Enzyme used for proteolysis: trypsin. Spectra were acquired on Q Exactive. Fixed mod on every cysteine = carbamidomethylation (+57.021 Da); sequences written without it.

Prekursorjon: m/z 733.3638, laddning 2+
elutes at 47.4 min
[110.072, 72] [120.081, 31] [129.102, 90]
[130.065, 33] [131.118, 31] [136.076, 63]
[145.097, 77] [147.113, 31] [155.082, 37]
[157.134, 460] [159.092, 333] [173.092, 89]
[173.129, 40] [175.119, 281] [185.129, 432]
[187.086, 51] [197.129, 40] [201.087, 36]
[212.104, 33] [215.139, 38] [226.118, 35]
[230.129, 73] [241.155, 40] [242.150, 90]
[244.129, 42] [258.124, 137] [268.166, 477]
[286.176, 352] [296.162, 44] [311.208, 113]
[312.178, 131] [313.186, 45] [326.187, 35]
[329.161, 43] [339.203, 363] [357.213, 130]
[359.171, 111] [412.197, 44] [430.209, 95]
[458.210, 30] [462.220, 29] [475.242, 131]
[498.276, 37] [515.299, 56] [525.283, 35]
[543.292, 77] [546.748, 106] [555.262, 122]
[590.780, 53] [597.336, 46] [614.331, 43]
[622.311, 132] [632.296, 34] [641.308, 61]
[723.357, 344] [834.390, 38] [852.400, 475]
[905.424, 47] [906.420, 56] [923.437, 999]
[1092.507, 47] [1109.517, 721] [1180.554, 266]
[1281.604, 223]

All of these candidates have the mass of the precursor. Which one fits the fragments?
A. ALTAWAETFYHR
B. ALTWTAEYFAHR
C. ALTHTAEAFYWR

Candidate A, ALTAWAETFYHR. In terms of matched b and y ions, the counts are 19 for A, 8 for B and 7 for C.

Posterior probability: 99%
Assigned peaks:
175.119 y1
312.178 y2
475.242 y3
622.311 y4
723.357 y5
852.400 y6
923.437 y7
462.220 y7²⁺
1109.517 y8
555.262 y8²⁺
1180.554 y9
590.780 y9²⁺
1281.604 y10
641.308 y10²⁺
185.129 b2
286.176 b3
357.213 b4
543.292 b5
614.331 b6
458.210 y3-NH3
834.390 y6-H2O
905.424 y7-H2O
906.420 y7-NH3
546.748 y8-NH3²⁺
632.296 y10-H2O²⁺
268.166 b3-H2O
339.203 b4-H2O
525.283 b5-H2O
157.134 a2
515.299 a5
145.097 internal TA-CO
155.082 internal TA-H2O
173.092 internal TA
197.129 internal LT-H2O
201.087 internal AE
215.139 internal LT
230.129 internal AW-CO
258.124 internal AW
329.161 internal AWA
359.171 internal TAW
430.209 internal TAWA
110.072 immonium H
120.081 immonium F
136.076 immonium Y
159.092 immonium W
313.186 y2 13C